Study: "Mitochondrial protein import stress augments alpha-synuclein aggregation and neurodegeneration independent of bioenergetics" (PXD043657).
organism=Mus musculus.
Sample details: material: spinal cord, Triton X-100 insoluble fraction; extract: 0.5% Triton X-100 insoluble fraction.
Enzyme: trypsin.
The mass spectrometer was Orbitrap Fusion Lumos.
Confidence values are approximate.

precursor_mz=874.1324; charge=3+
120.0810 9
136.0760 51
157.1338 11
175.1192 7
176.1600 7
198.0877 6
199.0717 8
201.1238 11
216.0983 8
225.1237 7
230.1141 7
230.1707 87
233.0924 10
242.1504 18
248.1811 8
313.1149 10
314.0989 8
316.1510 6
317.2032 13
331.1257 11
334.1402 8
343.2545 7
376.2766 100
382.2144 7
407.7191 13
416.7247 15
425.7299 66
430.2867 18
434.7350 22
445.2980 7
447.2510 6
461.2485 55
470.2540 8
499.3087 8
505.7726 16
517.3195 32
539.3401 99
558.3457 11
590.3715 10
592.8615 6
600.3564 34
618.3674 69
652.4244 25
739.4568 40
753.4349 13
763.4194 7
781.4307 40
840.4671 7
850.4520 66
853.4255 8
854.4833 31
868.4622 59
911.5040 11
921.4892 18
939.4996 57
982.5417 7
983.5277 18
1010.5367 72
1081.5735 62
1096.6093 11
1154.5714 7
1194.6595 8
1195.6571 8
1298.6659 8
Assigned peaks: y1 at 376.2766; y2 at 539.3401; y3 at 652.4244; y4 at 739.4568; y5 at 854.4833; y6 at 983.5277; y7 at 1096.6093; y9 at 1298.6659; b1 at 317.2032; b2 at 430.2867; b3 at 517.3195; b4 at 618.3674; b5 at 781.4307; b6 at 868.4622; b7 at 939.4996; b8 at 1010.5367; b9 at 1081.5735; b10 at 1194.6595; b3-H2O at 499.3087; b4-H2O at 600.3564; b5-H2O at 763.4194; b6-H2O at 850.4520; b7-H2O at 921.4892; a4 at 590.3715; a5 at 753.4349; a6 at 840.4671; a7 at 911.5040; a8 at 982.5417; int. QS-H2O at 198.0877; int. LS at 201.1238; int. QS at 216.0983; int. SAA at 230.1141; int. LQ at 242.1504; int. QSD-H2O at 313.1149; int. SDL at 316.1510; int. QSD at 331.1257; Imm-Y at 136.0760; whole tag at 230.1707; b10 M+1 at 1195.6571
ID: [TMT6plex]-SLSTYSAAALQSDLEDSLYK[TMT6plex]
Est. probability: 99%
Lower-ranked matches: n/a
Chemical formula: C110[13C]8H188N24[15N]2O40 | Calculated mass: 2619.3685 Da | Precursor mass error: +2.6 ppm | Matched intensity: 78% | Cleavages seen: 18 of 19 | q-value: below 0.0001 | Protein's organism: Mus musculus | Measured neutral mass: 2619.375 Da